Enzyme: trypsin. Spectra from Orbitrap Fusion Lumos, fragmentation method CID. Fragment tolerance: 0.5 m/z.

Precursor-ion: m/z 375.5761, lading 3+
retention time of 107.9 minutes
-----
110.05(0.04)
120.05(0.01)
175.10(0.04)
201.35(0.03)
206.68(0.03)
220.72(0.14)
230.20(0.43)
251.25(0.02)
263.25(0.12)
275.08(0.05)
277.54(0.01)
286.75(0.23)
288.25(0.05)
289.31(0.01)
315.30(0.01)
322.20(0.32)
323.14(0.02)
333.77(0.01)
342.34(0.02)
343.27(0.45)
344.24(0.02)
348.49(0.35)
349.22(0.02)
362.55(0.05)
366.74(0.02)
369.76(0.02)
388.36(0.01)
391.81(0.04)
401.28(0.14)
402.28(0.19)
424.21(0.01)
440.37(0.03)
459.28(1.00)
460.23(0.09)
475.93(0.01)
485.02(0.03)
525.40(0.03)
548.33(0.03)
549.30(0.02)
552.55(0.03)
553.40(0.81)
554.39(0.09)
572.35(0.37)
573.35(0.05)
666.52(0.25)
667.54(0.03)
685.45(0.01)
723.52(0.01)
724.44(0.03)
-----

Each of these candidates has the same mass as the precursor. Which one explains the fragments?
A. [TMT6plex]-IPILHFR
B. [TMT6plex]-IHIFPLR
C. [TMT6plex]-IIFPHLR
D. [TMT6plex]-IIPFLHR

The answer is [TMT6plex]-IPILHFR, option A. In terms of matched b and y ions, the counts are 14 for A, 6 for B, 5 for C and 7 for D.

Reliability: confident
Fragment assignments: 459.28 y3, 553.40 b3, 343.27 b1 or y5 2+, 230.20 y3 2+, 572.35 y4, 322.20 y2, 666.52 b4, 286.75 y4 2+, 402.28 b5 2+, 220.72 b2 2+, 460.23 y3 M+1, 554.39 b3 M+1, 573.35 y4 M+1, 391.81 y6 2+, 175.10 y1, 110.05 imm. H, 440.37 b2, 525.40 a3, 667.54 b4 M+1, 685.45 y5, 120.05 imm. F